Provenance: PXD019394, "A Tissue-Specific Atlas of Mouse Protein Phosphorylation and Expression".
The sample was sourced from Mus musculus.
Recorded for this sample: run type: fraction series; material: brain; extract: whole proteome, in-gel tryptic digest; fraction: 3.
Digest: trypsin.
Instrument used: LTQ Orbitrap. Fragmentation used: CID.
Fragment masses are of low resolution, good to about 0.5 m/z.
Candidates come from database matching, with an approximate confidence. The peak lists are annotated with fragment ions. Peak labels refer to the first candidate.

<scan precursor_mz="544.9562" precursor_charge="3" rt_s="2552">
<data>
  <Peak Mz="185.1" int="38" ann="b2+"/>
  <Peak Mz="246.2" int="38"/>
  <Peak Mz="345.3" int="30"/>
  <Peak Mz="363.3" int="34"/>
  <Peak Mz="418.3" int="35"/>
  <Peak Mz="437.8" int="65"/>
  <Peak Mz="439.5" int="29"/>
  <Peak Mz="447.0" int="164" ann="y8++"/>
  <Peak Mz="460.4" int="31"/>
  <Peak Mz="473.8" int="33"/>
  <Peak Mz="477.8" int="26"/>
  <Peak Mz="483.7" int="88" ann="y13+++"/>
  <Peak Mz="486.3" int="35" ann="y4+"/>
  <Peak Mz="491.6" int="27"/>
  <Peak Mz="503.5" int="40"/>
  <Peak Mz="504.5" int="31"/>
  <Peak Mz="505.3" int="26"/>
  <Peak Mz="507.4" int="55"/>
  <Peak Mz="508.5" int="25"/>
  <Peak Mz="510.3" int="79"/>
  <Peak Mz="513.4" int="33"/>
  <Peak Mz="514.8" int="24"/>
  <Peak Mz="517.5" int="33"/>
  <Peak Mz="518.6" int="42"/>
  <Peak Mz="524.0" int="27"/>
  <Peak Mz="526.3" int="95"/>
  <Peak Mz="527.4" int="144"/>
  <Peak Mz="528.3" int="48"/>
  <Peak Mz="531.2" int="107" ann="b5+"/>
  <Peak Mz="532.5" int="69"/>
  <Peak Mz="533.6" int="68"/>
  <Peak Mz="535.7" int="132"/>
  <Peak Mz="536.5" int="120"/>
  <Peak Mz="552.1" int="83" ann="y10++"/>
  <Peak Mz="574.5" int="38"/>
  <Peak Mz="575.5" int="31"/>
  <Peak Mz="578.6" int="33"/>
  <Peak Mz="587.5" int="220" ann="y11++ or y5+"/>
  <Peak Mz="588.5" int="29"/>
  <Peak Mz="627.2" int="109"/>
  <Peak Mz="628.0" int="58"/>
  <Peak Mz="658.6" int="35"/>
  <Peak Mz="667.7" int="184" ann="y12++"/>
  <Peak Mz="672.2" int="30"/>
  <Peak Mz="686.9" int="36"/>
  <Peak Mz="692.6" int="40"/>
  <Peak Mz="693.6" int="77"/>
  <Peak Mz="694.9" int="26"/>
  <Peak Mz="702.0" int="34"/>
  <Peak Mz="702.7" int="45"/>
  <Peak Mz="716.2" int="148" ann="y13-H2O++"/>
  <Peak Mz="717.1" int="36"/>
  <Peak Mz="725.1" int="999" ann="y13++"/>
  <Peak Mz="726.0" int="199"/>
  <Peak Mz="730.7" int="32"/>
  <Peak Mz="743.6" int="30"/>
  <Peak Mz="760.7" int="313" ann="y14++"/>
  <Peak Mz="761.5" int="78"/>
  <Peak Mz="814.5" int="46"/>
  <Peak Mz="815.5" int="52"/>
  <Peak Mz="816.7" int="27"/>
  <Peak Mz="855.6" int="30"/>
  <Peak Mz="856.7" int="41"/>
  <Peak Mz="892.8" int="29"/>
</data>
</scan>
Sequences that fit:
1. IADC(+57.02)APLPAHTPTLR [99%]
Elemental formula: C71H117N21O21S; Error: +0.9 ppm; Bonds covered: 6 of 14; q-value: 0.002; From protein: Serine/threonine-protein kinase MRCK alpha (Cdc42bpa, Q3UU96); Location: 969-983; Observed mass: 1631.847 Da